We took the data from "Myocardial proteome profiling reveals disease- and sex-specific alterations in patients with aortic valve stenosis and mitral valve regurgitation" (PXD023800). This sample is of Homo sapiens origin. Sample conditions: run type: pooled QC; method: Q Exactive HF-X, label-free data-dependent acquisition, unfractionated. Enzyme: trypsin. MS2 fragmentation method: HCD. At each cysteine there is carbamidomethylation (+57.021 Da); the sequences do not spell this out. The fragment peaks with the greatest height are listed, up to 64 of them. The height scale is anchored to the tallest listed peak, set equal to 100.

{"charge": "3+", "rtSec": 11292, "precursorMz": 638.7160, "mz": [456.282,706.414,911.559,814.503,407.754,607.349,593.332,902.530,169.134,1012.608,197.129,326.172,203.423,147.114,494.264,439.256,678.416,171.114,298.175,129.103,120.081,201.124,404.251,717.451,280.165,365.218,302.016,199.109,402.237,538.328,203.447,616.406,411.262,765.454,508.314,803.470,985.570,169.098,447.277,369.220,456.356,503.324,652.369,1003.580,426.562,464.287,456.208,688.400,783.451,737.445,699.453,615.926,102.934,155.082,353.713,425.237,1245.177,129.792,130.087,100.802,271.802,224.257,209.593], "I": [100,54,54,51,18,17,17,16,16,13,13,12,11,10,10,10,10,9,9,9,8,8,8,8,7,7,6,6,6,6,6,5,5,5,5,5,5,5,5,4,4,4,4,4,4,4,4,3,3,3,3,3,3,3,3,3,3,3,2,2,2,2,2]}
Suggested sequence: VPAPVEIPVTPPTLVSGLK 0.95
PTMs: none; Theoretical neutral mass: 1913.1238 Da; Matched intensity: 84%; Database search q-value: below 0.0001; From protein: Titin (TTN, Q8WZ42); Position in protein: 932-950; Taxon: Homo sapiens; Observed mass: 1913.126 Da
Ions assigned:
y1-H2O+ 129.103
y1-NH3+ 130.087
y1+ 147.114
int PA 169.098
a2+ 169.134
int GL 171.114
b2+ 197.129
int TP 199.109
int VT 201.124
int PVT-H2O 280.165
int PVT 298.175
int PVE 326.172
b4+ 365.218
y4+ 404.251
y8++ 407.754
int IPVT 411.262
int PVEI 439.256
y9-H2O++ 447.277
y9++ 456.282
b5+ 464.287
int PAPVE 494.264
y5+ 503.324
int PPTLV 508.314
b6+ 593.332
int PAPVEI 607.349
y6+ 616.406
a7+ 678.416
b7-H2O+ 688.400
b7+ 706.414
y7+ 717.451
b8+ 803.470
y8+ 814.503
b9+ 902.530
y9+ 911.559
b10-H2O+ 985.570
b10+ 1003.580
y10+ 1012.608